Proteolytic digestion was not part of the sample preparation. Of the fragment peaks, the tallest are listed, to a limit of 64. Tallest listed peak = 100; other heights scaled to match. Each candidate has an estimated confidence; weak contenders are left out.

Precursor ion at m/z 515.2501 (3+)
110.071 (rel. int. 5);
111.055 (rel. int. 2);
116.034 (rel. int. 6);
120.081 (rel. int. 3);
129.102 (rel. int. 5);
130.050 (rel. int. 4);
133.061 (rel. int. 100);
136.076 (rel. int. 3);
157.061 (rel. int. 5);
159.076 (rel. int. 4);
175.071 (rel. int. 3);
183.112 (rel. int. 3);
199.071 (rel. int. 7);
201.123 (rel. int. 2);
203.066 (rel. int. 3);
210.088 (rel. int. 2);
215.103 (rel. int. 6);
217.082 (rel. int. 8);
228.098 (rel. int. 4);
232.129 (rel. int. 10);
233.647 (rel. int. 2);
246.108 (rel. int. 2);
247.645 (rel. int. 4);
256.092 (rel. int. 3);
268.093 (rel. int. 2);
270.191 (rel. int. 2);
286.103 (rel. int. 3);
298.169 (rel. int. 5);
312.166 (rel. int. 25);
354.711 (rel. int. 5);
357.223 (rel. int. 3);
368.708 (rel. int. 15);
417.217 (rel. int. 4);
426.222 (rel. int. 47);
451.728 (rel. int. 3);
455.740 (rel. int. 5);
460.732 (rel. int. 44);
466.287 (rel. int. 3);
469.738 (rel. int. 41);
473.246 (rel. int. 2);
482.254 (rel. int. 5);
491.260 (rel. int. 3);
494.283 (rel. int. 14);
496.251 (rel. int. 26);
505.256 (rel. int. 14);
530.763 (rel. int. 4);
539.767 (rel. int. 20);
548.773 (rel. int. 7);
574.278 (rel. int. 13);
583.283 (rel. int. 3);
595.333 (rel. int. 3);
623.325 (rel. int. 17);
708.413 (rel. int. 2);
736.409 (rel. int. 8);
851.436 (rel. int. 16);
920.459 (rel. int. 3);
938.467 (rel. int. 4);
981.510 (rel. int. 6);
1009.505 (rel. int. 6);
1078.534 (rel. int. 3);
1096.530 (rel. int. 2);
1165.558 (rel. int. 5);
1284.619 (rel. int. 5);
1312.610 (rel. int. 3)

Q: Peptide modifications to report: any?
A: Modifications to report: none.

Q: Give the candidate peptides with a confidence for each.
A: RISHELDSASSEVN
Confidence: 99%

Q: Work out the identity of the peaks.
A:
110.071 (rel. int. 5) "immonium H";
111.055 (rel. int. 2) "none";
116.034 (rel. int. 6) "y1-NH3";
120.081 (rel. int. 3) "none";
129.102 (rel. int. 5) "none";
130.050 (rel. int. 4) "none";
133.061 (rel. int. 100) "y1";
136.076 (rel. int. 3) "none";
157.061 (rel. int. 5) "int(SS-H2O)";
159.076 (rel. int. 4) "int(SA)";
175.071 (rel. int. 3) "int(SS)";
183.112 (rel. int. 3) "int(IS-H2O)";
199.071 (rel. int. 7) "int(SE-H2O)";
201.123 (rel. int. 2) "int(IS)";
203.066 (rel. int. 3) "int(DS)";
210.088 (rel. int. 2) "none";
215.103 (rel. int. 6) "y2-NH3";
217.082 (rel. int. 8) "int(SE)";
228.098 (rel. int. 4) "int(SAS-H2O)";
232.129 (rel. int. 10) "y2";
233.647 (rel. int. 2) "none";
246.108 (rel. int. 2) "int(SAS)";
247.645 (rel. int. 4) "b4²⁺";
256.092 (rel. int. 3) "none";
268.093 (rel. int. 2) "none";
270.191 (rel. int. 2) "b2";
286.103 (rel. int. 3) "none";
298.169 (rel. int. 5) "none";
312.166 (rel. int. 25) "b5²⁺";
354.711 (rel. int. 5) "none";
357.223 (rel. int. 3) "b3";
368.708 (rel. int. 15) "b6²⁺";
417.217 (rel. int. 4) "b7-H2O²⁺";
426.222 (rel. int. 47) "b7²⁺";
451.728 (rel. int. 3) "none";
455.740 (rel. int. 5) "none";
460.732 (rel. int. 44) "b8-H2O²⁺";
466.287 (rel. int. 3) "a4";
469.738 (rel. int. 41) "b8²⁺";
473.246 (rel. int. 2) "none";
482.254 (rel. int. 5) "none";
491.260 (rel. int. 3) "none";
494.283 (rel. int. 14) "b4";
496.251 (rel. int. 26) "b9-H2O²⁺";
505.256 (rel. int. 14) "b9²⁺";
530.763 (rel. int. 4) "none";
539.767 (rel. int. 20) "b10-H2O²⁺";
548.773 (rel. int. 7) "b10²⁺";
574.278 (rel. int. 13) "none";
583.283 (rel. int. 3) "b11-H2O²⁺";
595.333 (rel. int. 3) "a5";
623.325 (rel. int. 17) "b5";
708.413 (rel. int. 2) "a6";
736.409 (rel. int. 8) "b6";
851.436 (rel. int. 16) "b7";
920.459 (rel. int. 3) "b8-H2O";
938.467 (rel. int. 4) "b8";
981.510 (rel. int. 6) "a9";
1009.505 (rel. int. 6) "b9";
1078.534 (rel. int. 3) "b10-H2O";
1096.530 (rel. int. 2) "b10";
1165.558 (rel. int. 5) "b11-H2O";
1284.619 (rel. int. 5) "a12";
1312.610 (rel. int. 3) "b12"

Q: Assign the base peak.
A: The ion at m/z 133.061 is y1, corresponding to the last residue (N), charge 1+.

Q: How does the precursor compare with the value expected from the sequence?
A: Using the theoretical m/z of 515.2497, one obtains an error of +0.7 ppm.